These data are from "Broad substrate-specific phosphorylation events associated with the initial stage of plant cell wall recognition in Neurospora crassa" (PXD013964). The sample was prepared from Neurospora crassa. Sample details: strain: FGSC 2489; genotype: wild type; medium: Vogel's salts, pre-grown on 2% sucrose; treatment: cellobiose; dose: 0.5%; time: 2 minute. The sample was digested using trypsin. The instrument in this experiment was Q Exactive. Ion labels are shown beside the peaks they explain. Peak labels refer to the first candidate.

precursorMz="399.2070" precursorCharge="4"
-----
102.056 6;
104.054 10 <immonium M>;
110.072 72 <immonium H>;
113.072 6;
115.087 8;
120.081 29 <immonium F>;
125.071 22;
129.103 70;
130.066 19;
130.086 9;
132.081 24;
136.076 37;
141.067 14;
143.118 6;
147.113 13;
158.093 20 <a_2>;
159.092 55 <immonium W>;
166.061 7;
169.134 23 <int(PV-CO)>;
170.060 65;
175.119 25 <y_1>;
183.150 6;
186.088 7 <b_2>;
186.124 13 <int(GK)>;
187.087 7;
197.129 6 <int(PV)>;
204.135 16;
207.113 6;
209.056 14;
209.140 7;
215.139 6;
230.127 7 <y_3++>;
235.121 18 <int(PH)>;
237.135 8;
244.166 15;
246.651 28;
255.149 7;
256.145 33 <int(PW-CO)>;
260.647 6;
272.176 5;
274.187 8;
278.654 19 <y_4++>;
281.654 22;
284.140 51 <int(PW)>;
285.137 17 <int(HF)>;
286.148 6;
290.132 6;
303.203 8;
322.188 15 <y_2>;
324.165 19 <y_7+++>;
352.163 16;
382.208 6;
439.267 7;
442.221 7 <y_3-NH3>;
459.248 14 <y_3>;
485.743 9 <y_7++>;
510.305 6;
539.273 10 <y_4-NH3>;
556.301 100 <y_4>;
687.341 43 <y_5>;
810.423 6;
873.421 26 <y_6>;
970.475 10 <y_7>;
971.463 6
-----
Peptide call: NAGGKPVPWMPHFR
Reliability: 0.99
Modifications: none
Elemental formula: C74H108N22O16S
Theoretical neutral mass: 1592.8034 Da
Error: -2.8 ppm
Share of listed intensity explained: 55%
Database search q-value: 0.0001
Protein match: sterol 22-desaturase (NCU05278, Q7S8K7)
Organism: Neurospora crassa